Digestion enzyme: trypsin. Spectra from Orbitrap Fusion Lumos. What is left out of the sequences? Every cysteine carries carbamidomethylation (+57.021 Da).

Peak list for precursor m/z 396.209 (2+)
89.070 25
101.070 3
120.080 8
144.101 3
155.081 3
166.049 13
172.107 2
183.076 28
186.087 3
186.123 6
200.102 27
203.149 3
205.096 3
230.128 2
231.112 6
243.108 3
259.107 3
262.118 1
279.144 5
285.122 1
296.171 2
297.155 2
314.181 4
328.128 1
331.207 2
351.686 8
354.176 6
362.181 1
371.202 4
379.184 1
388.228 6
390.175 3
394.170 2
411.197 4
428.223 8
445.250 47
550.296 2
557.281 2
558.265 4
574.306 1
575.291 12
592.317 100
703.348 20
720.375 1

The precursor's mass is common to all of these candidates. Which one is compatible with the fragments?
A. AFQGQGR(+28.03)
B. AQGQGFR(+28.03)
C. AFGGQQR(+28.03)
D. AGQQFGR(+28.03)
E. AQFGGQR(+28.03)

The answer is AQFGGQR(+28.03), option E. Matched b and y ions per candidate: 4 for A, 4 for B, 3 for C, 2 for D and 7 for E.

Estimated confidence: strong
Peak annotations:
mz,ion
592.317,y5
445.250,y4
183.076,b2-NH3
200.102,b2
703.348,y6-NH3
575.291,y5-NH3
428.223,y4-NH3
120.080,F immonium
186.123,y1-NH3
388.228,y3
314.181,y2-NH3
371.202,y3-NH3
205.096,internal FG
390.175,internal QFGG
203.149,y1
101.070,Q immonium
243.108,internal GGQ
186.087,internal GQ
172.107,a2
331.207,y2
262.118,internal FGG
720.375,y6